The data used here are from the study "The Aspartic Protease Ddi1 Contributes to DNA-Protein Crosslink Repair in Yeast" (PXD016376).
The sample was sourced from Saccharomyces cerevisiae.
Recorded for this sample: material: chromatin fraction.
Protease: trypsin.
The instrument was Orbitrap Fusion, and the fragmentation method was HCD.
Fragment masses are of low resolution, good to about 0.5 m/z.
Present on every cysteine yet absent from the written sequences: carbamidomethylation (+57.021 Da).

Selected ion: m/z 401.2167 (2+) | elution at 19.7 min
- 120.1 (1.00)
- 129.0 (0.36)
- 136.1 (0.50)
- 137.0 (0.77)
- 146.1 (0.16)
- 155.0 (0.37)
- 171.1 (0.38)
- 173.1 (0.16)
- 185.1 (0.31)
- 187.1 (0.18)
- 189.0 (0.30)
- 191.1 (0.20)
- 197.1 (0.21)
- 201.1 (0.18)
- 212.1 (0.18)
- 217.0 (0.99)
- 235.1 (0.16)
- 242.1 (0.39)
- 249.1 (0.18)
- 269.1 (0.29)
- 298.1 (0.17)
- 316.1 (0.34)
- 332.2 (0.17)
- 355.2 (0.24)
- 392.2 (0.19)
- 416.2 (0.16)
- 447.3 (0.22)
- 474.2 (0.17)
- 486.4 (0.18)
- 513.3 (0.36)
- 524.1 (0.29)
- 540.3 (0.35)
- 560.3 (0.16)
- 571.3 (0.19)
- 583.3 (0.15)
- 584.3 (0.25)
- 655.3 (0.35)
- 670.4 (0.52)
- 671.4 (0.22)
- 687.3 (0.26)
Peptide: MSEVISK(+8.01)
How sure: very strong, 99%
PTMs: a heavy SILAC label on K7
Elemental formula: C27[13C]6H60N6[15N]2O12S
Theoretical neutral mass: 800.4193 Da
Explained intensity: 30%
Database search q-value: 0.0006
Organism: Saccharomyces cerevisiae
Observed mass: 800.419 Da
Peak annotations: 137.0 -> y1-H2O; 670.4 -> y6; 242.1 -> y2; 155.0 -> y1; 355.2 -> y3; 447.3 -> b4; 671.4 -> y6 isotope; 191.1 -> a2; 392.2 -> prec-H2O^2; 201.1 -> b2-H2O; 560.3 -> b5; 583.3 -> y5